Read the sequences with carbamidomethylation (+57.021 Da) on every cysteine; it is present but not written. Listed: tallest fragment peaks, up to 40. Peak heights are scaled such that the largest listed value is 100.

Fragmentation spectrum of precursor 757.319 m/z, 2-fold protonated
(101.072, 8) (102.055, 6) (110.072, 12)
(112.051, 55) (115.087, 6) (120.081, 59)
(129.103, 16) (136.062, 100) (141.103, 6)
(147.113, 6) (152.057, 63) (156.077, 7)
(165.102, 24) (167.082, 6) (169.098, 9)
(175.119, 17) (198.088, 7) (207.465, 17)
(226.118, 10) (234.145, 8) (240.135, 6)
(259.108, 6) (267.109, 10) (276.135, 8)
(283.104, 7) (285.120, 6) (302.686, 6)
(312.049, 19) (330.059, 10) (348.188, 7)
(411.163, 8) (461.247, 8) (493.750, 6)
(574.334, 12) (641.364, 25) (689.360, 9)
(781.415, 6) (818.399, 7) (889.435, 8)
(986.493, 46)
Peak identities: 175.12 [y1], 461.25 [y4], 574.33 [y5], 689.36 [y6], 818.40 [y7], 889.44 [y8], 986.49 [y9], 493.75 [y9²⁺], 101.07 [imm. Q], 102.06 [imm. E]
Candidates: {"GSS[+79.9663]SQPAEDINTAR isolated at M+1": "good", "FQDDEAS[+79.9663]PPVNSK": "speculative"}
The fragments do not clearly separate these candidates.
Modified residues: phosphorylation on S3
Share of listed intensity explained: 19%
Cleavages seen: 7 of 13
Precursor neutral mass: 1512.623 Da (M+1 peak)
Order taken from the database: G1-Q5, N11-A13

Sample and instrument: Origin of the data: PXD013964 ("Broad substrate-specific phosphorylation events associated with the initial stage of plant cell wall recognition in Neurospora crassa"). The sample comes from Neurospora crassa. The sample: strain: FGSC 2489; genotype: wild type; medium: Vogel's salts, pre-grown on 2% sucrose; treatment: cellobiose; dose: 0.5%; time: 2 minute; extract: IMAC phosphopeptide enrichment. The proteins underwent trypsin digestion. Measured on Q Exactive.